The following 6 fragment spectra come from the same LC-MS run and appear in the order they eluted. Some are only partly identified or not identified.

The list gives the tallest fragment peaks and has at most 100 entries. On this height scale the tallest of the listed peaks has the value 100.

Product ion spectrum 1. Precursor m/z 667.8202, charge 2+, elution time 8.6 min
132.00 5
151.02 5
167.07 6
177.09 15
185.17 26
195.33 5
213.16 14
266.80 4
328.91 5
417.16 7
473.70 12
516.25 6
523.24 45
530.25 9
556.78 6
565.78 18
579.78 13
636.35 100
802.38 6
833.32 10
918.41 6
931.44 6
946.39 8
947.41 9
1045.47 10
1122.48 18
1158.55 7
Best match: VLGEEHHENITG (0.90)
PTMs: none; Precursor error: -0.3 ppm; Bonds covered: 5 of 11
Fragment assignments: 177.09 y(2); 185.17 a(2); 213.16 b(2); 523.24 b(9)^2; 579.78 b(10)^2; 802.38 b(7); 918.41 y(8)-H2O; 931.44 b(8); 1045.47 b(9); 1122.48 y(10); 1158.55 b(10)

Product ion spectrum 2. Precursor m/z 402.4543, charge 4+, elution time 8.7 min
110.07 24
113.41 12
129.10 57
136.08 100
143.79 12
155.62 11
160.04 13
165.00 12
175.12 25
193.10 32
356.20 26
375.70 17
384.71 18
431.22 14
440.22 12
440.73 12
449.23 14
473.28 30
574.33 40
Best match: GYKPTYEGHTGQIR (0.90)
PTMs: none; Precursor error: -1.2 ppm; Bonds covered: 6 of 13
Fragment assignments: 110.07 immonium H; 136.08 immonium Y; 175.12 y(1); 193.10 a(2); 356.20 y(6)^2; 375.70 y(7)-H2O^2; 384.71 y(7)^2; 440.22 y(8)-H2O^2; 449.23 y(8)^2; 473.28 y(4); 574.33 y(5)

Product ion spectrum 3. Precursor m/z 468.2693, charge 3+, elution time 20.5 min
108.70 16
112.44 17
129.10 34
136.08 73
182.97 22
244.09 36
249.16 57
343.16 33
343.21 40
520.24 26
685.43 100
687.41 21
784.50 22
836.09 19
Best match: YLNEVVPALKEK (0.90)
PTMs: none; Precursor error: -0.5 ppm; Bonds covered: 3 of 11
Fragment assignments: 129.10 y(1)-H2O; 136.08 immonium Y; 244.09 NE internal; 249.16 a(2); 343.16 NEV internal; 343.21 y(6)^2; 520.24 b(4); 685.43 y(6); 784.50 y(7)

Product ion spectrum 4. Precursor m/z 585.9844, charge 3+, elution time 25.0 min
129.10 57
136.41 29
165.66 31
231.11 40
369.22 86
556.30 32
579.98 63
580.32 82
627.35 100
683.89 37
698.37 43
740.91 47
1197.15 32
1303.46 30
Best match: QFNIAAGVEKDTLPPR (0.90)
PTMs: none; Precursor error: -0.1 ppm; Bonds covered: 5 of 15
Fragment assignments: 369.22 y(3); 579.98 p-H2O^3; 580.32 p-NH3^3; 627.35 y(12)^2; 683.89 y(13)^2; 698.37 y(6); 740.91 y(14)^2

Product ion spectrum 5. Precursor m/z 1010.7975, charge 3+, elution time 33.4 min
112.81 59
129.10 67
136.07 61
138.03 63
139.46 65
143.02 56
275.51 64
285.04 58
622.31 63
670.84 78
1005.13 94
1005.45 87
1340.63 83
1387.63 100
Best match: EKTGAGSDFLGWYDYPVAYDKEEYAR (0.60); alternatively other (0.40)
Fragment assignments: 136.07 immonium Y; 622.31 y(10)^2; 670.84 y(11)^2; 1005.13 p-NH3^3; 1340.63 y(11)

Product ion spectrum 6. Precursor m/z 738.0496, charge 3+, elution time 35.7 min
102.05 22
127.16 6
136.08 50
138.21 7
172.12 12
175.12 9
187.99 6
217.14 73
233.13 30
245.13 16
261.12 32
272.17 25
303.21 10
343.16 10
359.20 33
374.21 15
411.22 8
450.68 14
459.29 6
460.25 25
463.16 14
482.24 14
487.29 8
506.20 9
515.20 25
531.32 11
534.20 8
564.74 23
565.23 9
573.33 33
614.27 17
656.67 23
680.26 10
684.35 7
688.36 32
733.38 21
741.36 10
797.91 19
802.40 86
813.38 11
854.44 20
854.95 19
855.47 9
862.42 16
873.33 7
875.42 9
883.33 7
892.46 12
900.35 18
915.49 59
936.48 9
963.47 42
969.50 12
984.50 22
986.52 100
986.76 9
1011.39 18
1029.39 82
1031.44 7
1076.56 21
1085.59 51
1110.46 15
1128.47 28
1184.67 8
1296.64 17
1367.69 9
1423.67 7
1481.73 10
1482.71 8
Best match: MIPYLLNAGYITESDVEKR (0.99)
PTMs: none; Precursor error: +1.1 ppm; Bonds covered: 13 of 18
Fragment assignments: 102.05 immonium E; 136.08 immonium Y; 175.12 y(1); 217.14 a(2); 245.13 b(2); 303.21 y(2); 374.21 IPY internal; 482.24 y(8)^2; 487.29 IPYL internal; 531.32 y(4); 656.67 y(17)^3; 684.35 y(12)^2; 733.38 y(6); 741.36 y(13)^2; 797.91 y(14)^2; 854.44 y(15)^2; 862.42 y(7); 963.47 y(8); 984.50 y(17)^2; 1076.56 y(9); 1296.64 y(11); 1367.69 y(12); 1481.73 y(13)
Likely interfering peptide: QM(+15.99)FGAEGYEVVAINDLTSPR (3+, m/z 738.35): 272.17 y(2); 359.20 y(3); 460.25 y(4); 573.33 y(5); 688.36 y(6); 802.40 y(7); 900.35 b(8); 915.49 y(8); 986.52 y(9); 1029.39 b(9); 1085.59 y(10); 1128.47 b(10)

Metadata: Organism(s): Eubacterium maltosivorans. Eubacterium maltosivorans, a human gut bacterium, was grown on different quaternary amines (carnitine, choline, betaine) and a further condition to identify proteins such as trimethylamine methyltransferases and bacterial microcompartment proteins involved in their degradation. Each condition was done in two biological replicates and analysed by shotgun proteomics. Conditions of this sample: material: cells; medium: basal medium with 2.5 g/L peptone and 2.5 g/L yeast extract; treatment: carnitine; dose: 20 mM; time: late exponential phase. The digesting enzyme was trypsin. Fragmentation: HCD; instrument: Orbitrap Exploris 480.